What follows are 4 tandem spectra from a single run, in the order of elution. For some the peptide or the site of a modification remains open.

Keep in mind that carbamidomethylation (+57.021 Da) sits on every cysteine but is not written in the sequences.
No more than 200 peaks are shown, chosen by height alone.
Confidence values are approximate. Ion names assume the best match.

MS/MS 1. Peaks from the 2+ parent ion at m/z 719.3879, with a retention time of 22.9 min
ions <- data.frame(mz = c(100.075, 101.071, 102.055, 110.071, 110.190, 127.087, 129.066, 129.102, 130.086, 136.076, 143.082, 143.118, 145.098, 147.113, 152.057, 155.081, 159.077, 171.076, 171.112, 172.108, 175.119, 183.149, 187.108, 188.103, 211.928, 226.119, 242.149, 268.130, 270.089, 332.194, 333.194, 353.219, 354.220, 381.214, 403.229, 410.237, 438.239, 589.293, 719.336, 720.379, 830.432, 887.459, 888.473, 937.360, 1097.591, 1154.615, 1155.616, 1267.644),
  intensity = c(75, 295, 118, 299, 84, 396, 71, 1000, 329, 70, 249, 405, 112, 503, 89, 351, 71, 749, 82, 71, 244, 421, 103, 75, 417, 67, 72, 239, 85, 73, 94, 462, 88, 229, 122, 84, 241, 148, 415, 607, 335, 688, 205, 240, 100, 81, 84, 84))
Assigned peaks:
* 101.07 = imm(Q)
* 102.06 = imm(E)
* 129.10 = y1-H2O
* 130.09 = y1-NH3
* 143.12 = a2
* 147.11 = y1
* 171.11 = b2
* 268.13 = int(P(ox)GP)
* 332.19 = y3
* 381.21 = int(LP(ox)GP)
* 403.23 = y4
* 410.24 = a5
* 438.24 = b5
* 589.29 = y6
* 830.43 = y8
* 887.46 = y9
* 1097.59 = y11
* 1154.62 = y12
* 1155.62 = y12 M+1
* 1267.64 = y13
Call: GLP(ox)GPIGP(ox)KGEAGQK, probability 0.75

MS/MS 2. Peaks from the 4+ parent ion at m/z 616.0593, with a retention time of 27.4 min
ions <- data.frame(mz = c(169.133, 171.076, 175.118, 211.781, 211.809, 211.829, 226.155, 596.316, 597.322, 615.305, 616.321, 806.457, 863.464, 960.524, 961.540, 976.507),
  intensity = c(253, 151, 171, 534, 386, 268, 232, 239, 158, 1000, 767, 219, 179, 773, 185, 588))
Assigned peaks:
* 171.08 = int(P(ox)G)
* 175.12 = y1
* 226.16 = a3
* 596.32 = y6
* 597.32 = y6 M+1
* 806.46 = y8
* 863.46 = y9
* 960.52 = y10
Call: GPVGPSGPP(ox)GKDGTSGHPGPIGPP(ox)GPR, probability 0.15; alternatively GP(ox)VGPSGPPGKDGTSGHPGPIGPP(ox)GPR, probability 0.10
The fragments leave the site open.

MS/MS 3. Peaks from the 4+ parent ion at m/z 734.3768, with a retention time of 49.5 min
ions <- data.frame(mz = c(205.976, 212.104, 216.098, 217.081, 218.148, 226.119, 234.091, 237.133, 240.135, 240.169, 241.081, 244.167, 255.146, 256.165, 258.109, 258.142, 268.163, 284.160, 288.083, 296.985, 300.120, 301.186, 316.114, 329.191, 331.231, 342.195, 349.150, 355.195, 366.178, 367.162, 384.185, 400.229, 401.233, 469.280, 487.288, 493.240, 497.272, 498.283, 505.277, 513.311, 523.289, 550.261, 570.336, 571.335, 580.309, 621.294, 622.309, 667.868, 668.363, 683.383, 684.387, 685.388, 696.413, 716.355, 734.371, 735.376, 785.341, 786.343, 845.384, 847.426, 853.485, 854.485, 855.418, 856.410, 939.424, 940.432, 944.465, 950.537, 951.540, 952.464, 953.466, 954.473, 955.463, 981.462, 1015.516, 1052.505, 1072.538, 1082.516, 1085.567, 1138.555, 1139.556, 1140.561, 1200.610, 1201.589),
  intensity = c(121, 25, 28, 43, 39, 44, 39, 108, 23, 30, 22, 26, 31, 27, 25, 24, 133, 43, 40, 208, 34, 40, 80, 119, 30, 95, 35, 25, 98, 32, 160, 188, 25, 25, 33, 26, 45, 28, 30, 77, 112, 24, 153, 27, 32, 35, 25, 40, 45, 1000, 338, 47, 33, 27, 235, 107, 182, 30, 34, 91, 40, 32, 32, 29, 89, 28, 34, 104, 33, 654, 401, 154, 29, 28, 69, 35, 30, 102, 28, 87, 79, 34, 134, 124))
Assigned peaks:
* 226.12 = int(GPA)
* 255.15 = y2-NH3
* 268.16 = int(GPI)
* 284.16 = int(GLP(ox))
* 329.19 = y3
* 342.20 = y7++
* 355.20 = int(P(ox)GIA)
* 400.23 = y4
* 401.23 = y4 M+1
* 493.24 = int(PP(ox)GPAG)
* 505.28 = b6-H2O
* 513.31 = y5
* 523.29 = b6
* 570.34 = y6
* 571.34 = y6 M+1
* 580.31 = b7
* 683.38 = y7
* 684.39 = y7 M+1
* 685.39 = y7 M+2
* 734.37 = parent++++
* 847.43 = b10
* 853.49 = y9
* 854.49 = y9 M+1
* 950.54 = y10
* 951.54 = y10 M+1
* 1015.52 = b12
* 1072.54 = b13
* 1200.61 = b14
Call: GPTGPIGPP(ox)GPAGQP(ox)GDKGEGGAPGLP(ox)GIAGPR, probability 0.35

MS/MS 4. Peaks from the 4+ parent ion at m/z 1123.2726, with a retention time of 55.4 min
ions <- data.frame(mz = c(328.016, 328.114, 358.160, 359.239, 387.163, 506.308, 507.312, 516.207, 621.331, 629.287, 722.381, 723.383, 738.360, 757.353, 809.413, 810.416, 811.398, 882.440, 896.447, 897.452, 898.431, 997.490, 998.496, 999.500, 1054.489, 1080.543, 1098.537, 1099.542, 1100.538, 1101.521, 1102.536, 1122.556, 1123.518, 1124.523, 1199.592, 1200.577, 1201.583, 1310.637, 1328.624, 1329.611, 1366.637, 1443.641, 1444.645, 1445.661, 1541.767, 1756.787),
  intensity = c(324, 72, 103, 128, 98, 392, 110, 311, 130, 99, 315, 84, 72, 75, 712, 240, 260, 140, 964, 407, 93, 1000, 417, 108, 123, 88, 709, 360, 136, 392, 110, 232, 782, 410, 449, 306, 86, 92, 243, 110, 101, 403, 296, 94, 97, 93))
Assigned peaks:
* 358.16 = int(EIN(deam))
* 359.24 = y3
* 387.16 = b3
* 506.31 = y4
* 507.31 = y4 M+1
* 516.21 = b4
* 621.33 = y5
* 629.29 = b5
* 722.38 = y6
* 723.38 = y6 M+1
* 757.35 = b6
* 809.41 = y7
* 810.42 = y7 M+1
* 896.45 = y8
* 897.45 = y8 M+1
* 997.49 = y9
* 998.50 = y9 M+1
* 999.50 = y9 M+2
* 1080.54 = y10-H2O
* 1098.54 = y10
* 1099.54 = y10 M+1
* 1100.54 = y10 M+2
* 1101.52 = b9
* 1199.59 = y11
* 1310.64 = y12-H2O
* 1328.62 = y12
* 1366.64 = b24++
* 1443.64 = y13
* 1444.65 = y13 M+1
* 1756.79 = y16
Call: WAEEIQTSRPQTITEQDSNKNSSTAEIN(deam)ETTTSSTDFLAR via the M+2 peak, probability 0.70; alternatively WAEEIQTSRPQTITEQDSNKN(deam)SSTAEINETTTSSTDFLAR via the M+2 peak, probability 0.05; alternatively WAEEIQTSRPQTITEQDSN(deam)KNSSTAEINETTTSSTDFLAR via the M+2 peak, probability 0.05

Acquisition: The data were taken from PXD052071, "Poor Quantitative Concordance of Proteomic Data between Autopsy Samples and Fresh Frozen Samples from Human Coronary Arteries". Sample origin: Homo sapiens. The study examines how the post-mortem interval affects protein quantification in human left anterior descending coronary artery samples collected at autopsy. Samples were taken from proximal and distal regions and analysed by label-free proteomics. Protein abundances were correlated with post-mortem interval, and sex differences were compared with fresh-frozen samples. The sample: material: left anterior descending coronary artery, distal segment. enzyme=trypsin. Spectra were recorded on Q Exactive HF using HCD fragmentation.